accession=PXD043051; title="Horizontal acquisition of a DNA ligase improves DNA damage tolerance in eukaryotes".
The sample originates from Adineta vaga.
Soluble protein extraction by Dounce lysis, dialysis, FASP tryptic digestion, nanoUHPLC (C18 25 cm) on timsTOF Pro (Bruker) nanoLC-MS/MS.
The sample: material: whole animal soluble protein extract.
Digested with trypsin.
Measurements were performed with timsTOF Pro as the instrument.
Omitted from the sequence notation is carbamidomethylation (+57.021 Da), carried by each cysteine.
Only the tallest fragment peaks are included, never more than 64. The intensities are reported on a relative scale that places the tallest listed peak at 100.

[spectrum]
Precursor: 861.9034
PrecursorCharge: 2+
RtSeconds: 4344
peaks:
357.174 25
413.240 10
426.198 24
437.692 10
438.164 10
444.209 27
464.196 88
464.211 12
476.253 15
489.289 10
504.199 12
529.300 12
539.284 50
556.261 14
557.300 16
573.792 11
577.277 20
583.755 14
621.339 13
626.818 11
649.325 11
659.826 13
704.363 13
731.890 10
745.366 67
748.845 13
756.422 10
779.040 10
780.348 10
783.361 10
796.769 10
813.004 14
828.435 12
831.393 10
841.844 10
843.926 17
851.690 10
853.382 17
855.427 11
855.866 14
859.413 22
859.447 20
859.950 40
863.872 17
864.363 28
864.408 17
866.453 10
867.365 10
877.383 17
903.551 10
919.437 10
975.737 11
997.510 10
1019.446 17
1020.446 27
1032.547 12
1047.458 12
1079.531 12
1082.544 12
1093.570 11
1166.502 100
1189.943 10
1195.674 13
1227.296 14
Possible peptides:
  DIQSIFCNPAICER [confident, 99%]
Modified residues: only the fixed ones; Precursor mass error: +3.3 ppm; Order taken from the database: D1-Q3, P9-A10, C12-R14
Peak identities: 1166.502 = y9, 464.196 = y3, 745.366 = y6, 539.284 = b5-H2O, 444.209 = b4, 357.174 = b3, 426.198 = b4-H2O, 859.413 = y7, 577.277 = y4, 853.382 = p-NH3 2+, 864.408 = b7, 1019.446 = y8, 557.300 = b5, 476.253 = internal-QSIF, 583.755 = y9 2+, 704.363 = b6, 529.300 = a5